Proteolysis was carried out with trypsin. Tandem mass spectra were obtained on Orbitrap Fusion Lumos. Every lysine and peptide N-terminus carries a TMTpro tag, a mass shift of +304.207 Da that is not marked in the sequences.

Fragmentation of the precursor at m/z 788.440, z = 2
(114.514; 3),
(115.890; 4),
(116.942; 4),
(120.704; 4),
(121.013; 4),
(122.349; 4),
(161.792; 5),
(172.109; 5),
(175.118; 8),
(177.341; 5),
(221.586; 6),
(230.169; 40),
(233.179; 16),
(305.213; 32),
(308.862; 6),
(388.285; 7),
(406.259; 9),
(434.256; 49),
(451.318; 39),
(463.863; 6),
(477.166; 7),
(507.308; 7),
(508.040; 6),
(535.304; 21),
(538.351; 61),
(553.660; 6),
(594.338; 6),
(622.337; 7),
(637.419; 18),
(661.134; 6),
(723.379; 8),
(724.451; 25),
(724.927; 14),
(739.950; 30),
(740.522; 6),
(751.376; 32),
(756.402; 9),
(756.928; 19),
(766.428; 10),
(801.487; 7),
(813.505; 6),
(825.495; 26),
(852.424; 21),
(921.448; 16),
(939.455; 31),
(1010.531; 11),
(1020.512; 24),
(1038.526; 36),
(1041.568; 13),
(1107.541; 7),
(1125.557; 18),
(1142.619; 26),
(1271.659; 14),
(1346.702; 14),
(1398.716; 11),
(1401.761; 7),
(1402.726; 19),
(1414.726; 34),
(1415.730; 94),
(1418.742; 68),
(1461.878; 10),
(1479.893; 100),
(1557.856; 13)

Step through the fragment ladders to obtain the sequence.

The 2+ precursor ion, m/z 788.440, has neutral mass 1574.865 Da.

Stepping through the y ions from the C-terminus, beginning from water plus a proton (19.018):
y1 451.318: +432.300 = K(+304.21)
y2 538.351: +87.033 = S
y3 637.419: +99.068 = V
y4 724.451: +87.032 = S
y5 825.495: +101.044 = T
y7 1041.568: +216.073 = a gap (could be D + T, or E + S, in either order)
y8 1142.619: +101.051 = T
What remains between the final y ion and the whole peptide (MH+)? 433.25 = E with the terminal +304.21

With a proton (1.007) as the starting point, the b ladder from the N-terminus reads:
b1 434.256: +433.249 = E with the terminal +304.21
b2 535.304: +101.048 = T
b3 622.337: +87.033 = S
b4 751.376: +129.039 = E
b5 852.424: +101.048 = T
b6 939.455: +87.031 = S
b7 1038.526: +99.071 = V
b8 1125.557: +87.031 = S
Difference between MH+ less water and the last b ion: 432.31 = K(+304.21)

Answer: the peptide is ETSETSVSK, with calculated mass 1574.865 Da.

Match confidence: very strong, 99%
Fragment ions:
305.213  intact tag
406.259  a1
434.256  b1
451.318  y1
507.308  a2
535.304  b2
538.351  y2
594.338  a3
622.337  b3
637.419  y3
723.379  a4
724.451  y4
751.376  b4
825.495  y5
852.424  b5
921.448  b6-H2O
939.455  b6
1010.531  a7
1020.512  b7-H2O
1038.526  b7
1041.568  y7
1107.541  b8-H2O
1125.557  b8
1142.619  y8